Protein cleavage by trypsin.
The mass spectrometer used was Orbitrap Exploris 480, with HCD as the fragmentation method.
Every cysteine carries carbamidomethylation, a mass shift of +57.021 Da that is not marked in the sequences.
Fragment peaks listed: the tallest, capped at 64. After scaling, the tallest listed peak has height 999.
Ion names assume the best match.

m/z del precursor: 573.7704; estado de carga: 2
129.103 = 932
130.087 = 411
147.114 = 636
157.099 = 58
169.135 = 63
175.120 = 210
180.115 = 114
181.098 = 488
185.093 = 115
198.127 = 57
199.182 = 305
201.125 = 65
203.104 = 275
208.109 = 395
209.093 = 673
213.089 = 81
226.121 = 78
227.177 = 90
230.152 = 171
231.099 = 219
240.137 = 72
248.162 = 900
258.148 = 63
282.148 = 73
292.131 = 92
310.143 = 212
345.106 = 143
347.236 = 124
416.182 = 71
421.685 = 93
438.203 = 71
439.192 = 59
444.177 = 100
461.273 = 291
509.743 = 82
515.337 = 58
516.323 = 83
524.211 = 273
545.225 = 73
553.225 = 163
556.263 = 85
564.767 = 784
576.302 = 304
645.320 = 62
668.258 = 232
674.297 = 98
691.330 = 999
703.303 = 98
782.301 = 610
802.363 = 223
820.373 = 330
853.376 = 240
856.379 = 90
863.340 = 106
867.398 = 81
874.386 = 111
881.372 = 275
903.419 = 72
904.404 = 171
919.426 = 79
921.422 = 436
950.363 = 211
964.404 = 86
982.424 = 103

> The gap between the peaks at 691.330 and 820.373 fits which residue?
A difference of 129.043 is observed; it matches glutamate (E), residue mass 129.043.

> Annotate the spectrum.
691.330 y6, 129.103 y1-18, 248.162 y2, 564.767 precursor-18^2, 209.093 b2-17, 147.114 y1, 782.301 b7-18, 921.422 y8, 130.087 y1-17, 208.109 b2-18, 820.373 y7, 576.302 y5, 461.273 y4, 881.372 b8-18, 203.104 internal TE-28, 668.258 b6-18, 802.363 y7-18, 231.099 internal TE, 310.143 b3-17, 230.152 y2-18, 904.404 y8-17, 553.225 b5-18, 345.106 internal N[+0.9840]DN, 982.424 b9-18, 444.177 internal N[+0.9840]DNV, 674.297 y6-17, 509.743 y9^2, 213.089 internal TE-18, 226.121 b2, 903.419 y8-18, 438.203 b4-18, 201.125 internal VT, 198.127 a2

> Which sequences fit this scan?
* QPTEN[+0.9840]DNVTK | confident, 98%